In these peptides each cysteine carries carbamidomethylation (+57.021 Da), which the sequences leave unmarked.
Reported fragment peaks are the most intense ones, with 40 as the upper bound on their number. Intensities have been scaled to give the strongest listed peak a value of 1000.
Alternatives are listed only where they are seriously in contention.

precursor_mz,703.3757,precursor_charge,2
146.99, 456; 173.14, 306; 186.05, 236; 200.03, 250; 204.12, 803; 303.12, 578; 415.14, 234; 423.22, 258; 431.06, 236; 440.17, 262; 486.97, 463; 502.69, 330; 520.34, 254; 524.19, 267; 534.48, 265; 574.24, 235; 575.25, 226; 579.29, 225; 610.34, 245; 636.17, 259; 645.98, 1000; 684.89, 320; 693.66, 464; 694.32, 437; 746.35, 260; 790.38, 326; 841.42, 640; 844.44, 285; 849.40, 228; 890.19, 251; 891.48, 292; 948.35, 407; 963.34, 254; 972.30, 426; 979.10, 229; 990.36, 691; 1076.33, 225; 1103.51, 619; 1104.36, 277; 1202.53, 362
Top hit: DNREQFLSIVGK
Chance of being right: 99%
Precursor error: +0.5 ppm; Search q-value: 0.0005; Source protein: Uncharacterized protein (HMPREF0389_01402, D6GTG4); Protein positions: 61-72; Organism: Filifactor alocis; Observed mass: 1404.737 Da; Order not fixed by the main ion series: N2-E4, Q5-F6, L7-S8
Peak annotations:
645.98	y11^2
204.12	y2
990.36	b8
1103.51	b9
303.12	y3
146.99	y1
694.32	prec-H2O^2
1202.53	b10
790.38	b6
891.48	y8
1104.36	b9 13C
746.35	y7-NH3
186.05	y2-H2O

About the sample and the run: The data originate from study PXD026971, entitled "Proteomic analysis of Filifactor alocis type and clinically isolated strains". Sample source (organism): Filifactor alocis. The sample: material: cells; medium: fastidious anaerobe agar; time: 3 days; extract: tryptic digest (PreOmics iST). Enzymatic digestion was performed using trypsin. MS2 spectra: HCD, acquired on Orbitrap Fusion. MS2 resolution: low (0.5 m/z tolerance).